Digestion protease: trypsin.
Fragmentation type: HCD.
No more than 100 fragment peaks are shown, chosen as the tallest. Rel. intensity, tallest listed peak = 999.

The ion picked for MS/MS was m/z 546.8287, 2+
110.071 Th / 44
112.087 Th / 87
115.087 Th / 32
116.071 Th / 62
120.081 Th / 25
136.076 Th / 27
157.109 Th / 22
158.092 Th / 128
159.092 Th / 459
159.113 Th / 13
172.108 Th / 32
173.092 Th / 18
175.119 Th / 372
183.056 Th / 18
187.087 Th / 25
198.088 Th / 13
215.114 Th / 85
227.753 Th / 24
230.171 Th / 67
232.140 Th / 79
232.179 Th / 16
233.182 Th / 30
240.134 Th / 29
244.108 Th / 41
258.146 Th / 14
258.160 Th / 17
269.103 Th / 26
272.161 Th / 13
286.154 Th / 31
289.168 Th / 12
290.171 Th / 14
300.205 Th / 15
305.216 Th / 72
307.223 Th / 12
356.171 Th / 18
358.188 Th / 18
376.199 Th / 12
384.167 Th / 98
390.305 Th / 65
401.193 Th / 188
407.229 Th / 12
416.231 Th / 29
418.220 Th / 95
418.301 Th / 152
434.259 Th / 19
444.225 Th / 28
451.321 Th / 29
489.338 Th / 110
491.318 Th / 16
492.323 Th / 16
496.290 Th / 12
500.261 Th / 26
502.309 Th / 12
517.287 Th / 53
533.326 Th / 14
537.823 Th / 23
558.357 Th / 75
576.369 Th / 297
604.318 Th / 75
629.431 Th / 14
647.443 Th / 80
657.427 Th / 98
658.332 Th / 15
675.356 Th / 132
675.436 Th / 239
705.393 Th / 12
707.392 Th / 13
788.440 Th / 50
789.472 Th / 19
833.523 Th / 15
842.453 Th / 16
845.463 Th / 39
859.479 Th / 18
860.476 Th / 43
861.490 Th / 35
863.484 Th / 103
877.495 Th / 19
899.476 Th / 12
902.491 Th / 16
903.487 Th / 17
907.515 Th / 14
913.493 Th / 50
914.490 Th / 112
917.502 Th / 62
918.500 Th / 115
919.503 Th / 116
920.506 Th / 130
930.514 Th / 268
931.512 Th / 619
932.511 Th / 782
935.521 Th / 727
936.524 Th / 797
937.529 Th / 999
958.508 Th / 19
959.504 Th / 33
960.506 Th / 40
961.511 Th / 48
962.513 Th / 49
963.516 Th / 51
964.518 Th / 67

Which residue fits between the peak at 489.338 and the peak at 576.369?
That is a gap of 87.031, so it matches serine (S) (residue mass 87.032).

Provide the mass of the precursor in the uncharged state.
(m/z − 1.00728) × 2 = 1091.643 Da.

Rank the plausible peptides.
{"(tmtpro)-LASVWGR": "high, 99%"}

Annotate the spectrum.
112.087 → Imm-R-NH3
157.109 → y1-H2O
158.092 → y1-NH3
159.092 → Imm-W
175.119 → y1
215.114 → y2-NH3
232.140 → y2
240.134 → internal ASV-H2O
258.146 → internal ASV
305.216 → whole tag
390.305 → a1
401.193 → y3-NH3
418.220 → y3
418.301 → b1
444.225 → internal ASVW
489.338 → b2
500.261 → y4-NH3
517.287 → y4
537.823 → precursor-H2O 2+
558.357 → b3-H2O
576.369 → b3
604.318 → y5
647.443 → a4
657.427 → b4-H2O
658.332 → y6-NH3
675.356 → y6
675.436 → b4

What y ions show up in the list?
y1, y2, y3, y4, y5 and y6.

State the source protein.
U7 snRNA-associated Sm-like protein LSm11 (LSM11, P83369), residues 261 to 267.

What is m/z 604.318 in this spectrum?
Identity of m/z 604.318: y5 - the last 5 residues (SVWGR), charge 1+.